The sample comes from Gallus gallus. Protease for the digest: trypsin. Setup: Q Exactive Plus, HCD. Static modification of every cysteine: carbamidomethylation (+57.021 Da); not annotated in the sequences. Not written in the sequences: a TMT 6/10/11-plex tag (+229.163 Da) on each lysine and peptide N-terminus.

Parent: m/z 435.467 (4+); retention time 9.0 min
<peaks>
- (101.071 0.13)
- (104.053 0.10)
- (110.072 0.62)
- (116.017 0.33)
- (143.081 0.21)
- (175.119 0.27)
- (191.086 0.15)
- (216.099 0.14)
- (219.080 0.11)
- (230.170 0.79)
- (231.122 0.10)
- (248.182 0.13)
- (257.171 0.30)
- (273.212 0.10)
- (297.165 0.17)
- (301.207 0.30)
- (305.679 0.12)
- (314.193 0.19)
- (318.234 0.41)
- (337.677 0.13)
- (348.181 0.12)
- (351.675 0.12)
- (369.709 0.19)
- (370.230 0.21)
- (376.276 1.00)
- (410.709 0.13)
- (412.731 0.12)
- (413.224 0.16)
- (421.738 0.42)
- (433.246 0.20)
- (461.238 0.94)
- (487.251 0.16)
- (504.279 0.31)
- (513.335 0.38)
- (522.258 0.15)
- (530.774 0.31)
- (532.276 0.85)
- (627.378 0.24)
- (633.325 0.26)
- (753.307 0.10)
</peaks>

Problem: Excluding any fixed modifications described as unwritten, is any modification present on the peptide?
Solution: Yes. Modification entry: oxidation on M4.

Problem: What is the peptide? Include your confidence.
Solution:
1. ACAM(+15.99)SMSQNHK 0.90
2. ACAMSM(+15.99)SQNHK 0.10
Too few site-determining ions to place the modification firmly.

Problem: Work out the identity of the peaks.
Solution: 101.071 is Q immonium, 104.053 is M immonium, 110.072 is H immonium, 191.086 is int. AM(+15.99)-CO, 216.099 is int. SQ, 219.080 is int. AM(+15.99), 230.170 is intact tag, 257.171 is y2++, 273.212 is a1, 301.207 is b1, 305.679 is y3-NH3++, 314.193 is y3++, 369.709 is y4-NH3++, 376.276 is y1, 412.731 is y5-H2O++, 413.224 is y5-NH3++, 421.738 is y5++, 433.246 is a2, 461.238 is b2, 504.279 is a3, 513.335 is y2, 522.258 is y7-NH3++, 530.774 is y7++, 532.276 is b3, 627.378 is y3

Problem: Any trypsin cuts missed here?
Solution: Zero.